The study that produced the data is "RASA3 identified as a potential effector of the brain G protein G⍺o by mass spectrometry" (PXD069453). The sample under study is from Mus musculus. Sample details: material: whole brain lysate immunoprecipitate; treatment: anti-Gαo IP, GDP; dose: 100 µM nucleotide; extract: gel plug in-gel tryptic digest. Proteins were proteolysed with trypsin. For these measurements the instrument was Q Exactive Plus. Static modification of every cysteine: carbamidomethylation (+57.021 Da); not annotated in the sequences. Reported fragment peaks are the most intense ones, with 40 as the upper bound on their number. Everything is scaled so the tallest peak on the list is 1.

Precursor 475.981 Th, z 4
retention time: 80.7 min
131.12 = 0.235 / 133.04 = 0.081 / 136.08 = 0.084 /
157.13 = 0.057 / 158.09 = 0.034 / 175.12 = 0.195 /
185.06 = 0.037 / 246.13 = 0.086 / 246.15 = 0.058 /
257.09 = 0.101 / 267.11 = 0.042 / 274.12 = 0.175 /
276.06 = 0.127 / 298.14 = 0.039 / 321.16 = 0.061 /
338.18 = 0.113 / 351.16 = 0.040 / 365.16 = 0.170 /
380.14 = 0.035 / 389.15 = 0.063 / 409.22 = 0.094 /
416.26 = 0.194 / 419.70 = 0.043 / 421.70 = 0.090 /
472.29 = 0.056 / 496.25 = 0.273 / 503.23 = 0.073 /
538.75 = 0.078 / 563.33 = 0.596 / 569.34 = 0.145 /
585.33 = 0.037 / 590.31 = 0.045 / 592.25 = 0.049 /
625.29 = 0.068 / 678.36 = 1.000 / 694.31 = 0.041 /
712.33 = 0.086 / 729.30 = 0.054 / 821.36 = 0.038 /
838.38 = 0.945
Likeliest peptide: HEMPPHIYAISESAYR
Certainty: near certain, 99%
Next best: none close
Modified residues: none
Elemental formula: C85H125N23O25S
Matched intensity: 27%
Residues the ladder does not order: H1-E2, M3-P5
Peak annotations: {"y1": 175.12, "y2": 338.18, "y3": 409.22, "y4": 496.25, "y5": 625.29, "y6": 712.33, "b2": 267.11, "b5": 592.25, "b6++": 365.16, "b7++": 421.70, "b8++": 503.23, "b9++": 538.75, "y1-NH3": 158.09, "y2-NH3": 321.16, "y6-H2O": 694.31, "b3-H2O": 380.14, "Y immonium": 136.08}